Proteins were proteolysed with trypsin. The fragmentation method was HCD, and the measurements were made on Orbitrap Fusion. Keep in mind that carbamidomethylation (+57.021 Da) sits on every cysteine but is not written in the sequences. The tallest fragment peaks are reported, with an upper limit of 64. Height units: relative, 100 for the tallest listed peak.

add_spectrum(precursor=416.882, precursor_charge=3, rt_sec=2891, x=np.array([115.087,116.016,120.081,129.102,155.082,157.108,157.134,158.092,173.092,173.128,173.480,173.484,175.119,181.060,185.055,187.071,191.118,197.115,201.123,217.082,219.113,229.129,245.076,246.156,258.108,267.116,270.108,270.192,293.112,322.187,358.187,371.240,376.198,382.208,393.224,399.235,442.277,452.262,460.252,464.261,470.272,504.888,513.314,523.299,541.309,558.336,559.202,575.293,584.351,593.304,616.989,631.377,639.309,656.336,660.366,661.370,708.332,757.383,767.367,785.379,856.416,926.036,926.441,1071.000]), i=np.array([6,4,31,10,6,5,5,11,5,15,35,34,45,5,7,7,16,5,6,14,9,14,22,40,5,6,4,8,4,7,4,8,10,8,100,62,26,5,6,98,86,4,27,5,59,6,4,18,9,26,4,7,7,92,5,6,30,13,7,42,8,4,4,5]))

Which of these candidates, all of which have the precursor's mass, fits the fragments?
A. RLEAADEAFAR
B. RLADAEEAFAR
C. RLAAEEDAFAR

A

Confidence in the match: almost certain
Fragment ions: y3 (393.22), y4 (464.26), b6 (656.34), b4 (470.27), b3 (399.24), b5 (541.31), y1 (175.12), b7 (785.38), y2 (246.16), F immonium (120.08), y6 (708.33), a5 (513.31), a4 (442.28), y5 (593.30), internal DE (245.08), y5-H2O (575.29), b3-H2O^2 (191.12), internal DE-CO (217.08), y2-NH3 (229.13), a7 (757.38), y1-NH3 (158.09), y3-NH3 (376.20), internal AF (219.11), a3 (371.24), b2 (270.19), b3-NH3 (382.21), b8 (856.42), internal AD (187.07), b7-H2O (767.37), b6-NH3 (639.31), internal AAD (258.11), y1-H2O (157.11), b5-H2O (523.30), y3^2 (197.12), b4-H2O (452.26)